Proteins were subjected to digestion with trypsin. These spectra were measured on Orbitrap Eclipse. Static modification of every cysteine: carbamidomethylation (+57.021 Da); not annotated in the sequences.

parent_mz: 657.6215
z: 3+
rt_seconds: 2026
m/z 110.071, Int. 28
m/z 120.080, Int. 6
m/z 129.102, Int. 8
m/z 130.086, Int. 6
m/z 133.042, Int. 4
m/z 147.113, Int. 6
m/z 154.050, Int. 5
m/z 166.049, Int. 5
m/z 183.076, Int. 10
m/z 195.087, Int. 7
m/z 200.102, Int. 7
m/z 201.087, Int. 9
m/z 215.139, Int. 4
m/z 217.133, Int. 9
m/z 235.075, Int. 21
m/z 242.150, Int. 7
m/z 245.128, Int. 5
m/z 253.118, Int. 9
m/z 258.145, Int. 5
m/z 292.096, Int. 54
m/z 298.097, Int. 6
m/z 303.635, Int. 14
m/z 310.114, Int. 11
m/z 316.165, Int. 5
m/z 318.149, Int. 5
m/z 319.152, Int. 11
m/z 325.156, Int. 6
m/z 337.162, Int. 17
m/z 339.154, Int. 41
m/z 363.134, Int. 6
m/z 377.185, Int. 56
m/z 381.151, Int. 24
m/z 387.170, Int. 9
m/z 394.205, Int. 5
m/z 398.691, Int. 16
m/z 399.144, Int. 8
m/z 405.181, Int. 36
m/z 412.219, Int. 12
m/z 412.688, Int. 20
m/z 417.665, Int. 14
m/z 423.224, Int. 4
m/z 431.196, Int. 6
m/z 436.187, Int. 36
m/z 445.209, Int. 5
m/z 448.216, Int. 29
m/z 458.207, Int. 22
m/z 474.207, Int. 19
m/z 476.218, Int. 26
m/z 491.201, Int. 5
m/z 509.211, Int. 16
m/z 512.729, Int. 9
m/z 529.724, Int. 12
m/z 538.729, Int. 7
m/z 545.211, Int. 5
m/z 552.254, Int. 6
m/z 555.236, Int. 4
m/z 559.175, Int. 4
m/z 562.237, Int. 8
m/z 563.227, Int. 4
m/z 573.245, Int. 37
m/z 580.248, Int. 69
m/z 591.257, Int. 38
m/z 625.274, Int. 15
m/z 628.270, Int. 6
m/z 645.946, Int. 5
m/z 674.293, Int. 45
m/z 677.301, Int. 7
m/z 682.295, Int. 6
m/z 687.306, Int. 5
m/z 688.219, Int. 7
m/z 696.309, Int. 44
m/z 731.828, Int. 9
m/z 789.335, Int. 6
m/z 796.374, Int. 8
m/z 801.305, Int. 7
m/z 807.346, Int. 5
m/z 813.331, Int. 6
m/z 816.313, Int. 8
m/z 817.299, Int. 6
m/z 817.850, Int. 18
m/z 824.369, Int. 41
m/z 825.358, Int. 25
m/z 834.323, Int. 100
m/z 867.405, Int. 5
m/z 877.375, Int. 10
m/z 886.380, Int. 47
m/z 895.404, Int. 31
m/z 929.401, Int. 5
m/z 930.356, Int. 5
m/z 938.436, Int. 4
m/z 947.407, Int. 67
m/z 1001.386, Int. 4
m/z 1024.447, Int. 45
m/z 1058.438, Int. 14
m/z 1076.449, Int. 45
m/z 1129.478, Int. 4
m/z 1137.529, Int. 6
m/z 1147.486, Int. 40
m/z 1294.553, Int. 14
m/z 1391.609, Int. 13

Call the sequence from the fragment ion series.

A precursor at m/z 657.6215 with charge 3+ means a neutral mass of 1969.843 Da.

y ions read from the C-terminal end; the starting point is water plus a proton (19.018):
y1 147.113: +128.095 = K
y3 436.187: +289.074 = a gap that fits C(+57.02) + E (order open)
y4 573.245: +137.058 = H
y5 674.293: +101.048 = T
y6 834.323: +160.030 = C(+57.02)
y7 947.407: +113.084 = L/I
y8 1076.449: +129.042 = E
y9 1147.486: +71.037 = A
y10 1294.553: +147.067 = F
y11 1391.609: +97.056 = P
From the final y ion to the full peptide (MH+): 579.24 = a gap, not read here

b series, reading in from the N-terminus, initial value a proton (1.007):
b2 200.102: +199.095 = a gap that fits A + Q (order open)
b3 337.162: +137.060 = H
b5 509.211: +172.049 = a gap that fits D + G (order open)
b6 580.248: +71.037 = A
b7 677.301: +97.053 = P
b8 824.369: +147.068 = F
b9 895.404: +71.035 = A
b10 1024.447: +129.043 = E
b11 1137.529: +113.082 = L/I

Reading, N- to C-terminus: {199.095}H{172.049}APFAELCTH{289.074}K (unresolved stretches are given as masses). L = Leu or Ile.

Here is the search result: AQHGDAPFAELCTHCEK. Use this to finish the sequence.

Gap 199.095 -> AQ (199.096)
Gap 172.049 -> GD (172.048)
Gap 289.074 -> C(+57.02)E (289.073)
Calculated mass 1969.841 Da; observed 1969.843 Da.

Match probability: 99%
Assignments:
834.323 → y6
580.248 → b6
947.407 → y7
886.380 → y15++
1024.447 → b10
1076.449 → y8
674.293 → y5
696.309 → y11++
339.154 → b7++
824.369 → b8
1147.486 → y9
591.257 → y15+++
573.245 → y4
436.187 → y3
895.404 → b9
110.071 → immonium H
381.151 → internal HGDA
412.688 → b8++
474.207 → y7++
817.850 → y14++
337.162 → b3
509.211 → b5
1058.438 → y8-H2O
1294.553 → y10
417.665 → y6++
1391.609 → y11
529.724 → y8-H2O++
310.114 → internal HGD
319.152 → b3-H2O
183.076 → b2-NH3
877.375 → y15-H2O++
217.133 → internal PF-CO
731.828 → y12++
201.087 → internal AE
512.729 → b10++
129.102 → y1-H2O
816.313 → y6-H2O
562.237 → b6-H2O
796.374 → a8
399.144 → internal CTH
200.102 → b2
677.301 → b7
538.729 → y8++
195.087 → internal HG
147.113 → y1
298.097 → internal HC
817.299 → y6-NH3
431.196 → internal DAPF
789.335 → y13++
130.086 → y1-NH3
120.080 → immonium F
1137.529 → b11
552.254 → a6
245.128 → internal PF
445.209 → internal PFAE
316.165 → internal APF
491.201 → b5-H2O
867.405 → a9
258.145 → y2-H2O
807.346 → b8-NH3
687.306 → y11-H2O++
929.401 → y7-H2O
559.175 → internal CTHC
555.236 → y4-H2O
1129.478 → y9-H2O
133.042 → immonium C(cam)